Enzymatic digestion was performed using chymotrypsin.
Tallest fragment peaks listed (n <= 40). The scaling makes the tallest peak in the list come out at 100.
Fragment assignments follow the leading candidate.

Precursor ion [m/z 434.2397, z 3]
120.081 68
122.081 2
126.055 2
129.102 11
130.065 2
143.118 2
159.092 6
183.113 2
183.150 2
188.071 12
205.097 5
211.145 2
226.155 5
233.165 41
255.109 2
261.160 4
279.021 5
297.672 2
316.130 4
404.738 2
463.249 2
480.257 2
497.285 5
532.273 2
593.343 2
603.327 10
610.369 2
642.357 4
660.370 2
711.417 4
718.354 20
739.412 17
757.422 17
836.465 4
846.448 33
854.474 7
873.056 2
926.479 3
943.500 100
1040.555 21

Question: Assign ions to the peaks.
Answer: 205.097 (y1 +W); 603.327 (y4 +RIE); 718.354 (y5 +D); 846.448 (y6 +K); 943.500 (y7 +P); 1040.555 (y8 +P); 261.160 (b2 +FL); 316.130 (y2-H2O); 926.479 (y7-NH3); 463.249 (y7-H2O^2+); 233.165 (a2); 183.150 (LP-CO internal); 211.145 (LP internal); 226.155 (PK internal); 497.285 (PKDR internal); 610.369 (PKDRI internal); 739.412 (PKDRIE internal); 120.081 (F immonium); 159.092 (W immonium)

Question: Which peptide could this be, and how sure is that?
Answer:
  FLPPKDRIEW (almost certain)

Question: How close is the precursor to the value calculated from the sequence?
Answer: The deviation from the calculated m/z of 434.2398 is -0.2 ppm.

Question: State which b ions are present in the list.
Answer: b2.

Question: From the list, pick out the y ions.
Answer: y1, y4, y5, y6, y7 and y8.